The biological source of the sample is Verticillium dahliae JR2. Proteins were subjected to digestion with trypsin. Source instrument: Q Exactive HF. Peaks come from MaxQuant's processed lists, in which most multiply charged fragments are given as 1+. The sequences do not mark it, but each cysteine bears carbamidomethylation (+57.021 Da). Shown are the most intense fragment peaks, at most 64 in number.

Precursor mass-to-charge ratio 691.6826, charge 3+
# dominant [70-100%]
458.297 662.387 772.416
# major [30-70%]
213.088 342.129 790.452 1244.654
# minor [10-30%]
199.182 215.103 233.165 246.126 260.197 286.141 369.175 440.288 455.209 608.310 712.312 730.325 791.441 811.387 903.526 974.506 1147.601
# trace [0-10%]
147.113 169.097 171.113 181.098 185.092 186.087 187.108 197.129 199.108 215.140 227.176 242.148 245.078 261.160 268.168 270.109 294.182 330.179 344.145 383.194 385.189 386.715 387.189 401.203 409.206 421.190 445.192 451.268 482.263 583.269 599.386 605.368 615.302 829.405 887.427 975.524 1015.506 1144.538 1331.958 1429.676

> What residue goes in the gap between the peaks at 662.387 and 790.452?
The observed gap, 128.065, agrees with the residue mass of glutamine (Q), 128.059.

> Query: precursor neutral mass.
Take the m/z, subtract 1.00728, multiply what remains by 3, and you get 2072.026 Da.

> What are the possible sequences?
{"VDATLN[+0.9840]DVPDEIQGFPTIK": "98%"}

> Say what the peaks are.
147.113 -> y1+; 171.113 -> int(PT-CO); 181.098 -> int(PT-H2O); 185.092 -> int(PD-CO); 186.087 -> int(QG); 187.108 -> a2+; 197.129 -> int(VP); 199.108 -> int(PT); 213.088 -> int(PD); 215.103 -> b2+; 215.140 -> int(TL); 242.148 -> int(IQ); 245.078 -> int(DE); 260.197 -> y2+; 286.141 -> b3+; 294.182 -> y5-H2O++; 342.129 -> int(PDE); 344.145 -> int(LN[+0.9840]D); 369.175 -> b4-H2O+; 386.715 -> y7-H2O++; 387.189 -> b4+; 401.203 -> int(DATL); 440.288 -> y4-H2O+; 445.192 -> int(TLN[+0.9840]D); 458.297 -> y4+; 482.263 -> b5-H2O+; 583.269 -> int(PDEIQ); 605.368 -> y5+; 615.302 -> b6+; 662.387 -> y6+; 712.312 -> b7-H2O+; 730.325 -> b7+; 790.452 -> y7+; 811.387 -> b8-H2O+; 829.405 -> b8+; 903.526 -> y8+; 1147.601 -> y10+; 1244.654 -> y11+

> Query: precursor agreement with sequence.
The calculated value is m/z 691.6844, and the resulting error is -2.6 ppm.

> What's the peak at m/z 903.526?
The peak at m/z 903.526 is the ion y8+, which here means the last 8 residues (IQGFPTIK), charge 1+.

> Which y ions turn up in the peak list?
y1, y2, y4, y5, y6, y7, y8, y10 and y11.

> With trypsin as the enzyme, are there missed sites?
No missed cleavages.